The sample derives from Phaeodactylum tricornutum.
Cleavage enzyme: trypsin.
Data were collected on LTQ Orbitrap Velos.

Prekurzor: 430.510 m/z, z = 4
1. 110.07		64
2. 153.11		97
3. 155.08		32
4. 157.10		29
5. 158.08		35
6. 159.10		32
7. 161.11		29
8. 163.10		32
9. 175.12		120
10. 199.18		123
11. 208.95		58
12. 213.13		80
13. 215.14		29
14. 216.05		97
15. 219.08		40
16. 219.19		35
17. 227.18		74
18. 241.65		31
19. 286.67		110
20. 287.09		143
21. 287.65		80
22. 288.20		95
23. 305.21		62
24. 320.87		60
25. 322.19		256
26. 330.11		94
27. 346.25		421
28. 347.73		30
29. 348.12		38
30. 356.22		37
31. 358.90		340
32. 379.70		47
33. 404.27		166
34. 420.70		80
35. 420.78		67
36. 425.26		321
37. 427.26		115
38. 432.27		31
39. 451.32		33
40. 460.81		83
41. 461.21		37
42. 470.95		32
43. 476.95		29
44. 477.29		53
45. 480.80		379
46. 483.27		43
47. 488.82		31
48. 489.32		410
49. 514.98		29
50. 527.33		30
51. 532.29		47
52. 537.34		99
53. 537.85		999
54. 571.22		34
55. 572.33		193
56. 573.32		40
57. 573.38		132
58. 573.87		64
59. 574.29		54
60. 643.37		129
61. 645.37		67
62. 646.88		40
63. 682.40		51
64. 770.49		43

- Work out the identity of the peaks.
    537.85 y7++
  489.32 y6++
  358.90 y7+++
  404.27 y4++
  199.18 a2
  427.26 b4
  330.11 int(EAM(+15.99)-H2O)
  460.81 y5++
  227.18 b2
  574.29 b5
  682.40 y10++
  646.88 y9++
  348.12 int(EAM(+15.99))
  461.21 int(LEAM(+15.99))
  356.22 b3
  451.32 y1
  347.73 y3++

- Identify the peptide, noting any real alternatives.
  LLEAM(+15.99)APGIISRK(+304.21)
Conf.: 99%
Competing matches: n/a

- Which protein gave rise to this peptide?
  ATP synthase subunit alpha, chloroplastic (atpA, A0T0F1), residues 129 to 141.

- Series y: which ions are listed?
  y1, y3, y4, y5, y6, y7, y9 and y10.